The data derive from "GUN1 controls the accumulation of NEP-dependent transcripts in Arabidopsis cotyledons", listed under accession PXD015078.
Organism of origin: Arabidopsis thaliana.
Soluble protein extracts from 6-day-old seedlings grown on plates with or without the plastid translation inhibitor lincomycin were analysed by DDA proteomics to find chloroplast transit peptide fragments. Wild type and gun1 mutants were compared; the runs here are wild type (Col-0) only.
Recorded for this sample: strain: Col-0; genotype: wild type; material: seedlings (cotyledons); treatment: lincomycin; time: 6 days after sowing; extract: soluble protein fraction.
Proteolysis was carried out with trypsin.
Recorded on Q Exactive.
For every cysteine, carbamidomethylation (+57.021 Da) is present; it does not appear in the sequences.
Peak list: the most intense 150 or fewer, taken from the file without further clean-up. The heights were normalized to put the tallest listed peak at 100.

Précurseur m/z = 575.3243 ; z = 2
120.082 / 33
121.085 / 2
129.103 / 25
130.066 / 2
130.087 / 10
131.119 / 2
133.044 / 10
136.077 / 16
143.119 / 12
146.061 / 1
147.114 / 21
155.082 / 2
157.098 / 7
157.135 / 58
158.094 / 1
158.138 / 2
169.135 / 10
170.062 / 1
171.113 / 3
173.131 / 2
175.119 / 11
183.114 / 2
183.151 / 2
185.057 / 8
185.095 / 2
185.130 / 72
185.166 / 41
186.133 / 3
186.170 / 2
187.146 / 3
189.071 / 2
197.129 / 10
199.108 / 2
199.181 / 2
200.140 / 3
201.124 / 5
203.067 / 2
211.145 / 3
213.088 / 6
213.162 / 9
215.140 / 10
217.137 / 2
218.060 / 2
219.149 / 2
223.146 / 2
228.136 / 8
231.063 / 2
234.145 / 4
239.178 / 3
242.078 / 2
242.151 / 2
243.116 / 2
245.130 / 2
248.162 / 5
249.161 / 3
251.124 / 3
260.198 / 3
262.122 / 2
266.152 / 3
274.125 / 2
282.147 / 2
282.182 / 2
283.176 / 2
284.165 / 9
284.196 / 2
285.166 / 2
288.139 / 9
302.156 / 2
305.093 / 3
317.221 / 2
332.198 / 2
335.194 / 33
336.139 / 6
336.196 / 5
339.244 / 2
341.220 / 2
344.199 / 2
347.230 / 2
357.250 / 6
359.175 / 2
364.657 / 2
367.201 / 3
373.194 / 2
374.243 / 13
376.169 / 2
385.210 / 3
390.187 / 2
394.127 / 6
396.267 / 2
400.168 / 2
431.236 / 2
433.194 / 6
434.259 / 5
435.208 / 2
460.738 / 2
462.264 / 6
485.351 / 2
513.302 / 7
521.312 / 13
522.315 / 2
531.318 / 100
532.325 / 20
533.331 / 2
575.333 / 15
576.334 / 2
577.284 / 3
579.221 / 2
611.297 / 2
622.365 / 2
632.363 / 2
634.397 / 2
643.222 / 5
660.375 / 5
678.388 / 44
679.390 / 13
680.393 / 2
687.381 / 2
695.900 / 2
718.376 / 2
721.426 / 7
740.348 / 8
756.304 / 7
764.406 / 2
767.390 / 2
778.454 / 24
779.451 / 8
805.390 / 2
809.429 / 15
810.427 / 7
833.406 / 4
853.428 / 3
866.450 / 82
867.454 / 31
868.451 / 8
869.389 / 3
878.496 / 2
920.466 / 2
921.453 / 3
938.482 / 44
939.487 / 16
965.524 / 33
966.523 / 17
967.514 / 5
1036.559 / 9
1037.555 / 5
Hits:
  LAVGMFPVSTK | 99%
PTMs: none
Molecular formula: C53H88N12O14S
Matched intensity: 63%
Backbone bonds with an ion: 9 of 10
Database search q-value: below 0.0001
Precursor neutral mass: 1148.634 Da
Fragment ions: 120.082: imm F, 121.085: imm F isotope, 129.103: y1-H2O, 130.087: y1-NH3, 143.119: AV-CO internal, 147.114: y1, 157.098: VG internal, 157.135: a2, 158.138: a2 isotope, 169.135: PV-CO internal, 171.113: AV internal, 185.130: b2, 186.133: b2 isotope, 189.071: GM internal, 197.129: PV internal, 217.137: FP-CO internal, 228.136: AVG internal, 245.130: FP internal, 248.162: y2, 266.152: PVS-H2O internal, 284.165: PVS internal, 284.196: b3, 285.166: PVS internal isotope, 288.139: VGM internal, 335.194: y3, 336.139: GMF internal, 336.196: y3 isotope, 341.220: b4, 344.199: FPV internal, 359.175: AVGM internal, 376.169: MFP internal, 385.210: PVST internal, 433.194: GMFP internal, 435.208: VGMF internal, 513.302: y5-H2O, 531.318: y5, 532.325: y5 isotope, 533.331: y5 2nd isotope, 660.375: y6-H2O, 678.388: y6, 679.390: y6 isotope, 680.393: y6 2nd isotope, 809.429: y7, 810.427: y7 isotope, 866.450: y8, 867.454: y8 isotope, 868.451: y8 2nd isotope, 965.524: y9, 966.523: y9 isotope, 1036.559: y10, 1037.555: y10 isotope